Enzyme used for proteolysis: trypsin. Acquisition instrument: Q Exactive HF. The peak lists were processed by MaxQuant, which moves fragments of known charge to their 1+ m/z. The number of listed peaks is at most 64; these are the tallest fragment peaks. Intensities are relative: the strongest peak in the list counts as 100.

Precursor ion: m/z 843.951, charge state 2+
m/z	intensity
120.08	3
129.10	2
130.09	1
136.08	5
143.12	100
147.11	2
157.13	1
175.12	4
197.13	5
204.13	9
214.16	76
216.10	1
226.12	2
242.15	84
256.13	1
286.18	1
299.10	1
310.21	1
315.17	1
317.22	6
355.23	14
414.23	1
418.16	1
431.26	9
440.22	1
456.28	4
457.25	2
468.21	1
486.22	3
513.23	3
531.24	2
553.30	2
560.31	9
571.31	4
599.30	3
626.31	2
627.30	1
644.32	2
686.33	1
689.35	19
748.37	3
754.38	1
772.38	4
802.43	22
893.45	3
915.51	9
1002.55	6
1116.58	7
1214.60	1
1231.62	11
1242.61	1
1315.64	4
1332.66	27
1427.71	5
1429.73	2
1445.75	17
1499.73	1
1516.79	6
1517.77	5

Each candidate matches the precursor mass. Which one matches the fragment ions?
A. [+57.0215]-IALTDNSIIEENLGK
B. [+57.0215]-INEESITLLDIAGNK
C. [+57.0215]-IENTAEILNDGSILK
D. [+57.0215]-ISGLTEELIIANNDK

[+57.0215]-IALTDNSIIEENLGK (A). Matching the b and y ions to the spectrum gives 19 for A, 2 for B, 3 for C and 4 for D.

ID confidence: 85%
Annotation: {"143.12": "a1", "242.15": "b2", "214.16": "a2", "1332.66": "y12", "802.43": "y7", "689.35": "y6", "1445.75": "y13", "355.23": "b3", "1231.62": "y11", "431.26": "y4", "560.31": "y5", "204.13": "y2", "915.51": "y8", "1116.58": "y10", "317.22": "y3", "1516.79": "y14", "1002.55": "y9", "1315.64": "y12-NH3", "456.28": "b4", "571.31": "b5", "772.38": "b7", "129.10": "y1-H2O", "147.11": "y1", "553.30": "b5-H2O", "414.23": "y4-NH3", "286.18": "int(ALT)", "418.16": "int(TDNS)", "1214.60": "y11-NH3", "754.38": "b7-H2O", "130.09": "y1-NH3", "315.17": "int(NSI)"}